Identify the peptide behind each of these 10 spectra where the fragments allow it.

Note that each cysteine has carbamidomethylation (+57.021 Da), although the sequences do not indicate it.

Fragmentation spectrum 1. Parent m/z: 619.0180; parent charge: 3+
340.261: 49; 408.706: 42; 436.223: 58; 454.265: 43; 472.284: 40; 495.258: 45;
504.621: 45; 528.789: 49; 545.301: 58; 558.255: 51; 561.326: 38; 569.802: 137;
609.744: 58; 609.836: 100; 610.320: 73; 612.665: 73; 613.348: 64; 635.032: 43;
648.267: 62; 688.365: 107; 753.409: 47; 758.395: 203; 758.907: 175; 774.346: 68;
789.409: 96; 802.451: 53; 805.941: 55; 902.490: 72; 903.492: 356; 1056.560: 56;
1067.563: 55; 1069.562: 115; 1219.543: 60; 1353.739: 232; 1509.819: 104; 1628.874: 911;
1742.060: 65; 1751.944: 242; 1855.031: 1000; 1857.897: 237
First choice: LLIYK[hydroxyisobutyryl]ASNLHTGVPSR, toss-up
Peak identities: 340.261: b3+, 569.802: y11++, 613.348: precursor-NH3+++, 753.409: y7+, 758.395: y13++, 805.941: y14-H2O++, 1067.563: y10+, 1628.874: y14+

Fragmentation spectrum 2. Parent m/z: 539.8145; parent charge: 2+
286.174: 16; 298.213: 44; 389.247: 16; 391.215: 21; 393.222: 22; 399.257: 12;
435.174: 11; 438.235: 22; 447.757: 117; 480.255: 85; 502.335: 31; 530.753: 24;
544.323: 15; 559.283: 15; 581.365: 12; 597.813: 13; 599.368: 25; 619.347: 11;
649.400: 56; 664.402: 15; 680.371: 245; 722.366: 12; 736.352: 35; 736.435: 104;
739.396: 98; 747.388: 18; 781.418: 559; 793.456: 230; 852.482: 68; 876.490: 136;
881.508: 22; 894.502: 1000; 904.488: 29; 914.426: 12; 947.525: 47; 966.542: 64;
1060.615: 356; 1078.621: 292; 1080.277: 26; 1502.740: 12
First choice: AIITK[Lactyl]SFAR, very likely
Peak identities: 298.213: b3+, 391.215: y6++, 393.222: y3+, 399.257: b4+, 447.757: y7++, 480.255: y4+, 581.365: b5-H2O+, 599.368: b5+, 680.371: y5+, 781.418: y6+, 876.490: y7-H2O+, 894.502: y7+, 1078.621: precursor+

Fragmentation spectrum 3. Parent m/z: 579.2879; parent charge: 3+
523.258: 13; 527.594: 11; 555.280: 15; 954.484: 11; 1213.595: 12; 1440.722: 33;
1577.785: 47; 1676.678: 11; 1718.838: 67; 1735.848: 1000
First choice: GTHQVMQANK[hydroxyisobutyryl]WHGR, long shot
Peak identities: 523.258: b5+, 555.280: y4+, 954.484: y7+, 1213.595: y9+, 1440.722: y11+, 1577.785: y12+, 1735.848: precursor+

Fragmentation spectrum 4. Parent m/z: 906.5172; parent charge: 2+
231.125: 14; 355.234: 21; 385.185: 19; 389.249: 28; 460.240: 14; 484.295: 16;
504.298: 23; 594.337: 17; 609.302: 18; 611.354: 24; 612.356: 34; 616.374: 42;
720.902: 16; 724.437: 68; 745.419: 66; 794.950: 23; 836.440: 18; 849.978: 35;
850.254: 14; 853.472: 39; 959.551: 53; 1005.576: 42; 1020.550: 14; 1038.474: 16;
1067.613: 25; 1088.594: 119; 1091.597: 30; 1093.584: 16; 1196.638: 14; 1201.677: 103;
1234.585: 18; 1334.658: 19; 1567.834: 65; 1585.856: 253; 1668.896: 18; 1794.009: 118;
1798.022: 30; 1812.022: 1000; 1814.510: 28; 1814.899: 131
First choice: LIQQQLEK[hydroxyisobutyryl]ELNTLR, very likely
Peak identities: 355.234: b3+, 385.185: internal QQQ, 389.249: y3+, 611.354: b5+, 616.374: y5+, 720.902: y11-NH3++, 724.437: b6+, 745.419: y6+, 836.440: b7-NH3+, 849.978: y13++, 853.472: b7+, 959.551: y7+, 1067.613: b8+, 1088.594: y8+, 1196.638: b9+, 1201.677: y9+, 1567.834: y12-H2O+, 1585.856: y12+, 1812.022: precursor+

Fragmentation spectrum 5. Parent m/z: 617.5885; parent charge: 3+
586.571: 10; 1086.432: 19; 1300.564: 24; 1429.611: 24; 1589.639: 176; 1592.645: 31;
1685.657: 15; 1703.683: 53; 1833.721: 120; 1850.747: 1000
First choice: FNCEK[hydroxyisobutyryl]YGHGDSCYK, toss-up
Peak identities: 1086.432: y9+, 1300.564: y10+, 1429.611: y11+, 1589.639: y12+, 1685.657: y13-H2O+, 1703.683: y13+, 1850.747: precursor+

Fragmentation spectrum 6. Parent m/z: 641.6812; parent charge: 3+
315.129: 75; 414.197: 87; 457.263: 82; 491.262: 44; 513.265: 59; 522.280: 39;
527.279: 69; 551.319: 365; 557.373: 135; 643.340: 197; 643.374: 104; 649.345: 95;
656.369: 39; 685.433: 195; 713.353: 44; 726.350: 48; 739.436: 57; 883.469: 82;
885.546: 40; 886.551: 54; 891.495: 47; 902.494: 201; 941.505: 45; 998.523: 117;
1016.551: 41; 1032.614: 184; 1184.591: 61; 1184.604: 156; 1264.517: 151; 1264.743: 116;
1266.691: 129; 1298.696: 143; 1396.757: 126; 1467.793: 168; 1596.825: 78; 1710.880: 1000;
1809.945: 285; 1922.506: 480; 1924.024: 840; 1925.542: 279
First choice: IVNEAVIWGGEVK[hydroxyisobutyryl]AHSK, very likely
Peak identities: 315.129: internal NEA, 414.197: internal VNEA, 527.279: b5+, 649.345: y11++, 656.369: y5+, 739.436: b7+, 941.505: y8+, 998.523: y9+, 1184.604: y10+, 1396.757: y12+, 1467.793: y13+, 1596.825: y14+, 1710.880: y15+, 1809.945: y16+

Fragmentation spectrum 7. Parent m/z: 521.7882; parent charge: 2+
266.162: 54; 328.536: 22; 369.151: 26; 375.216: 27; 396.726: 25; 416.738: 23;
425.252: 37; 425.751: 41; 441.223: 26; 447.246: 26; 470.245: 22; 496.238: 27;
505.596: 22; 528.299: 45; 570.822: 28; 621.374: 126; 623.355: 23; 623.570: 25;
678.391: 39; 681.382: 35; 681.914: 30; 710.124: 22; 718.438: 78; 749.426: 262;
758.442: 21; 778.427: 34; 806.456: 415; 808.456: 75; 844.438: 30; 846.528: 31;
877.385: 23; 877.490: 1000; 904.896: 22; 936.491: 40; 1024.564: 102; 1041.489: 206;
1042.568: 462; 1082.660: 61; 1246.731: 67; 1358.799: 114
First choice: VVHAK[hydroxyisobutyryl]GAGAF, very likely
Peak identities: 375.216: b7++, 621.374: b5+, 678.391: b6+, 749.426: b7+, 806.456: b8+, 844.438: y8+, 877.490: b9+, 1042.568: precursor+

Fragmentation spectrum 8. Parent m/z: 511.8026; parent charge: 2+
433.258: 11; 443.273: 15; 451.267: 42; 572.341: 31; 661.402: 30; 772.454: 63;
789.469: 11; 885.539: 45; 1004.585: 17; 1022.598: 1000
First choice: HLK[Lactyl]PLQSK, likely
Peak identities: 433.258: b3-H2O+, 443.273: y7++, 451.267: b3+, 572.341: y5+, 661.402: b5+, 772.454: y6+, 885.539: y7+, 1022.598: precursor+

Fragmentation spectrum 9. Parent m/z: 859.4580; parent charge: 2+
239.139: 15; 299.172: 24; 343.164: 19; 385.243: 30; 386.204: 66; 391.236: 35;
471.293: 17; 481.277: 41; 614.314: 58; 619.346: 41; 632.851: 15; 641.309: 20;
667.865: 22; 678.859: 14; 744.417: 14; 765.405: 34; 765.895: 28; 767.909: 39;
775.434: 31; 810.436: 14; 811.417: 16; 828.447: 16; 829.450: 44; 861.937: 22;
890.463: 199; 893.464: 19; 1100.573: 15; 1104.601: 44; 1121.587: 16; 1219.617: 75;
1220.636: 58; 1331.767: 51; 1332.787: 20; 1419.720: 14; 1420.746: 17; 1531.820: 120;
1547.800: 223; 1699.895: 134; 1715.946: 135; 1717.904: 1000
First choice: AVQSLDK[hydroxyisobutyryl]N[Deamidated]GVDLLMK, toss-up
Peak identities: 299.172: b3+, 386.204: b4+, 391.236: y3+, 481.277: b5-H2O+, 614.314: b6+, 619.346: y5+, 765.405: y13-H2O++, 765.895: y13-NH3++, 775.434: y7+, 810.436: b7-H2O+, 811.417: b7-NH3+, 828.447: b7+, 890.463: y8+, 1104.601: y9+, 1219.617: y10+, 1419.720: y12+, 1547.800: y13+, 1717.904: precursor+

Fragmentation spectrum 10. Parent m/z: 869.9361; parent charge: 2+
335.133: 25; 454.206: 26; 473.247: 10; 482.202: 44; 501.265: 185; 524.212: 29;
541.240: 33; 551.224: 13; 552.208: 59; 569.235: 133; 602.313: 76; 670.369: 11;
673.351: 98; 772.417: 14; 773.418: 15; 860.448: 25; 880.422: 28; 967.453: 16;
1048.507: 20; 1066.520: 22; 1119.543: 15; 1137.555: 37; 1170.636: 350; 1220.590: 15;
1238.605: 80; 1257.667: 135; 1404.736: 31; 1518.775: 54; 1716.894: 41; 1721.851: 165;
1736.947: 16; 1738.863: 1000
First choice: GYNFSPK[hydroxyisobutyryl]SVATPEQK, likely
Peak identities: 335.133: b3+, 454.206: a4+, 482.202: b4+, 501.265: y4+, 541.240: a5+, 551.224: b5-H2O+, 552.208: b5-NH3+, 569.235: b5+, 602.313: y5+, 673.351: y6+, 772.417: y7+, 880.422: b7+, 967.453: b8+, 1048.507: b9-H2O+, 1066.520: b9+, 1119.543: b10-H2O+, 1137.555: b10+, 1170.636: y10+, 1220.590: b11-H2O+, 1238.605: b11+, 1257.667: y11+, 1404.736: y12+, 1518.775: y13+, 1738.863: precursor+

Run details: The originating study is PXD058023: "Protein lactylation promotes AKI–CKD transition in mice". The sample was prepared from Mus musculus. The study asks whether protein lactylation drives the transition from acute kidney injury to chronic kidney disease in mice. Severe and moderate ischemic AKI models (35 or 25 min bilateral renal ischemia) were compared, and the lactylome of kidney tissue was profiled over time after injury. Cleaved with trypsin. Note that the instrument was timsTOF Pro. Where isotope peaks gave a fragment's charge, it was converted to its singly charged m/z.